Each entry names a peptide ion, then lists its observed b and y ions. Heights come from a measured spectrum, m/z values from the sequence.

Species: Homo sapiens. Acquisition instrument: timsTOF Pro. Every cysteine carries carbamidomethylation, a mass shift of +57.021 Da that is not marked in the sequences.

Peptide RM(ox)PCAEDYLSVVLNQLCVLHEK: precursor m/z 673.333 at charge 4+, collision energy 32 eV
(304.1438, 351) <b2>
(381.1571, 644) <b6++>
(401.1966, 586) <b3>
(413.2143, 262) <y3>
(520.2022, 675) <b8++>
(526.2984, 304) <y4>
(561.2272, 414) <b4>
(576.7443, 555) <b9++>
(625.3668, 440) <y5>
(627.3372, 607) <y10++>
(632.2643, 356) <b5>
(676.8714, 476) <y11++>
(719.3287, 539) <b12++>
(726.4056, 644) <y12++>
(761.3069, 749) <b6>
(769.9216, 670) <y13++>
(785.3975, 298) <y6>
(826.4636, 586) <y14++>
(876.3339, 1000) <b7>
(898.4815, 916) <y7>
(907.9953, 414) <y15++>
(965.5088, 52) <y16++>
(1026.5400, 293) <y8>
(1039.3972, 639) <b8>
(1140.5830, 712) <y9>
(1253.6671, 293) <y10>
(1338.5817, 414) <b11>
(1352.7355, 288) <y11>

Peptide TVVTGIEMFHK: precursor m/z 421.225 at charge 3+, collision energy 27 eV
(201.1234, 207) <b2>
(284.1717, 203) <y2>
(346.1653, 245) <y5++>
(401.2395, 132) <b4>
(431.2401, 228) <y3>
(458.2609, 203) <b5>
(481.7419, 465) <y8++>
(562.2806, 281) <y4>
(691.3232, 1000) <y5>
(804.4073, 202) <y6>
(861.4287, 475) <y7>
(962.4764, 525) <y8>

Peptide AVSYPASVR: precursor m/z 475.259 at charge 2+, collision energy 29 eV
(258.1448, 134) <b3>
(361.2194, 159) <y3>
(421.2082, 169) <b4>
(432.2565, 128) <y4>
(529.3093, 1000) <y5>
(692.3726, 181) <y6>
(779.4046, 520) <y7>
(878.4730, 148) <y8>

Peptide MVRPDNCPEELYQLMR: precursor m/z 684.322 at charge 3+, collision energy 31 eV
(589.7974, 1000) <y9++>
(710.3654, 566) <y5>
(713.3399, 592) <b6>
(823.4495, 454) <y6>
(873.3705, 415) <b7>
(952.4921, 467) <y7>
(1338.6180, 164) <y10>